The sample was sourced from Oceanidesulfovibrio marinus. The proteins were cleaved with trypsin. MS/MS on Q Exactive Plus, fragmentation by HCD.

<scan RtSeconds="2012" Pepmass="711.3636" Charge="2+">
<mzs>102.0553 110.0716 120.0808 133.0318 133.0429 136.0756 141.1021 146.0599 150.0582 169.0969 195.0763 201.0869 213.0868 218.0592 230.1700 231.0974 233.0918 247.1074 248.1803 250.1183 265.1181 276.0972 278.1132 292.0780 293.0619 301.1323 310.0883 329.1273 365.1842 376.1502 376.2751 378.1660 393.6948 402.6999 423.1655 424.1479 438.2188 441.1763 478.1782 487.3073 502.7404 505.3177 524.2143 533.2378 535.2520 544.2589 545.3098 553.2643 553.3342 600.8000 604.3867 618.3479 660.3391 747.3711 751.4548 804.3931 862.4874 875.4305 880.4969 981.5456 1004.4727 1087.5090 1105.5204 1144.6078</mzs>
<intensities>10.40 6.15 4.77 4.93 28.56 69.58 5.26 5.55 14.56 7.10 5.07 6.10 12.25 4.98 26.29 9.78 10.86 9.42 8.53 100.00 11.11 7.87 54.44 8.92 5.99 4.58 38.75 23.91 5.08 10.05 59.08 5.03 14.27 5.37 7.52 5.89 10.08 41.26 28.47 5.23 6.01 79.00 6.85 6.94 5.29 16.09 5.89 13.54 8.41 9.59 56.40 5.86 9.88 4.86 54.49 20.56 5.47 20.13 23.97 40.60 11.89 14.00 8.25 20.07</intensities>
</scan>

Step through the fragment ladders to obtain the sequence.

Taking the precursor at m/z 711.3636 with its charge of 2+, we get a neutral mass of 1420.713 Da.

From the C-terminus, the y series, with water plus one proton (19.018) as its origin:
y1 376.2751: +357.2573 = K(+229.16)
y2 505.3177: +129.0426 = E
y3 604.3867: +99.0690 = V
y4 751.4548: +147.0681 = F
y5 880.4969: +129.0421 = E
y6 981.5456: +101.0487 = T
y7 1144.6078: +163.0622 = Y
Beyond the last y ion, up to the whole peptide (MH+): 277.11 = a mass that would fit N + Y

With a proton (1.007) as the starting point, the b ladder from the N-terminus reads:
b2 278.1132: +277.1059 = a mass that would fit N + Y
b3 441.1763: +163.0631 = Y

Sequence with mass gaps: [277.1059]YTEFVEK(+229.16).

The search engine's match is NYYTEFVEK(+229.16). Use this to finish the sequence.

277.1059 = NY (calculated 277.106)
Total: 1420.708 Da calculated, 1420.713 Da from the precursor.

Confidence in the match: very strong
Identified fragments:
y1	376.2751
y2	505.3177
y3	604.3867
y4	751.4548
y5	880.4969
y6	981.5456
y7	1144.6078
b2	278.1132
b3	441.1763
y2-H2O	487.3073
y5-H2O	862.4874
b3-H2O	423.1655
b3-NH3	424.1479
b4-H2O	524.2143
a2	250.1183
internal-TE-H2O	213.0868
internal-TE	231.0974
internal-YT-H2O	247.1074
internal-YT	265.1181
internal-TEF	378.1660
immonium E	102.0553
immonium F	120.0808
immonium Y	136.0756
intact tag	230.1700